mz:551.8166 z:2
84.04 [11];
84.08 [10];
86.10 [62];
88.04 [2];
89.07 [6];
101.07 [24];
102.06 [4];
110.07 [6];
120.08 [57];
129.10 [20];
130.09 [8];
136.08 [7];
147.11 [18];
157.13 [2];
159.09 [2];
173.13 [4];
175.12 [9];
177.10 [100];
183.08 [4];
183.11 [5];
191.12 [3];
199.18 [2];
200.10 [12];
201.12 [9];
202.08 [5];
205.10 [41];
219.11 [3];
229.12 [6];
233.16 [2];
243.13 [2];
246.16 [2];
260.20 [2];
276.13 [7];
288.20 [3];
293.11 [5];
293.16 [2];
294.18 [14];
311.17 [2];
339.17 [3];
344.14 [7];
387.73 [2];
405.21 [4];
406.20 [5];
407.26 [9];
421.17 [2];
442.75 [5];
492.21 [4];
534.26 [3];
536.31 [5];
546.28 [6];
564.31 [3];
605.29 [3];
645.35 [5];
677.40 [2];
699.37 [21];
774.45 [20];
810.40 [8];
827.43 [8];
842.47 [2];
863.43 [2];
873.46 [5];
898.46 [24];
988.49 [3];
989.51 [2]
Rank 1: LSQPLFELR, 0.99
Mass error: +0.4 ppm; Intensity explained: 34%; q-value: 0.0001; Source protein: Autophagy-related protein 2 homolog A (ATG2A, Q2TAZ0); Residues: 1204-1212; Organism: Homo sapiens; Residues whose order the peaks leave open: L1-S2, F6-E7
Annotated peaks:
E-H2O immonium	84.04
L/I immonium	86.10
Q immonium	101.07
E immonium	102.06
F immonium	120.08
a2	173.13
y1	175.12
b2-H2O	183.11
b2	201.12
y2	288.20
b3-H2O	311.17
y6++	387.73
y7-H2O++	442.75
y4	564.31
y5	677.40
y6	774.45
Apparently also in the isolation window: LDDLVNWAR/2 at m/z 551.29, with b2 229.12, y2 246.16, b3 344.14, y4 546.28, y5 645.35, y8 988.49

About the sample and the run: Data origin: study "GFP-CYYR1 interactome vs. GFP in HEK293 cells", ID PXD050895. The sample originates from Homo sapiens. Experimental condition: strain: HEK293; material: cell lysate; extract: GFP-Trap affinity pull-down. Proteolysis: trypsin. Spectra from Q Exactive HF-X, fragmentation method HCD.